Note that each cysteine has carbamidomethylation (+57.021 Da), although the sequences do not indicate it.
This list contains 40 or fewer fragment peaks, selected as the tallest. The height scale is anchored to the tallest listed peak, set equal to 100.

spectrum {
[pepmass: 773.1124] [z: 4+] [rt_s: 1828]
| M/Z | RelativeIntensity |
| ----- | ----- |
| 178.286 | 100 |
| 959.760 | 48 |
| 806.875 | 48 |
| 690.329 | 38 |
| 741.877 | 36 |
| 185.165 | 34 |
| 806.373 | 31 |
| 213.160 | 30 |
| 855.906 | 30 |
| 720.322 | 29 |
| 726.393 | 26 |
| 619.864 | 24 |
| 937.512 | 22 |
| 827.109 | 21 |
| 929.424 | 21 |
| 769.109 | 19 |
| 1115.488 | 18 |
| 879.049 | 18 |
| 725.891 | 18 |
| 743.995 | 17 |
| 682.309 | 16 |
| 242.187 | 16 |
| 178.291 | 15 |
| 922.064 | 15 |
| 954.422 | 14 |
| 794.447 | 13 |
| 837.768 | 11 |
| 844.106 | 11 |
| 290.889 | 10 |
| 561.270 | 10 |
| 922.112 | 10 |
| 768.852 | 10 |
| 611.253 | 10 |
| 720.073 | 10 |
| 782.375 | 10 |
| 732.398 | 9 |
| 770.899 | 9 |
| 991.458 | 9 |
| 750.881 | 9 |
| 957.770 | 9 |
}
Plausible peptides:
#1 LVIENYQGEGEM(ox)VTMPNHPNKPEM(ox)GSR - 0.90
Modified residues: oxidation on M12 and oxidation on M24
Calculated mass: 3088.4052 Da
Error: +4.9 ppm
Share of listed intensity explained: 50%
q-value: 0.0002
Source protein: Glutamine--tRNA ligase (glnS, Q8X9H8)
Protein positions: 352-378
Observed mass: 3088.420 Da
Residues whose order the peaks leave open: L1-V2, N5-Y6, G8-E11, T14-M15, P16-R27
Annotated peaks:
690.329: y12++
806.373: y14++
855.906: y15++
929.424: y16++
1115.488: y20++
743.995: y20+++
879.049: y23+++
922.064: y24+++
959.760: y25+++
720.073: y25++++
213.160: b2+
732.398: b6+
185.165: a2+
768.852: prec-NH3++++
720.322: y25++++ 13C
769.109: prec-NH3++++ 13C
806.875: y14++ 13C

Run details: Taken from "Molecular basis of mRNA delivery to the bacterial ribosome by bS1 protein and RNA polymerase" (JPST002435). The sample material stems from Escherichia coli. Whole-cell cross-linking of E. coli, RpoB pull-down, digestion, peptide size-exclusion chromatography fractionation; LC-MS/MS on Orbitrap Fusion Lumos. Conditions of this sample: fraction: peptide SEC fraction 7. Protease used: trypsin. MS instrument: Orbitrap Fusion Lumos | fragmentation: HCD.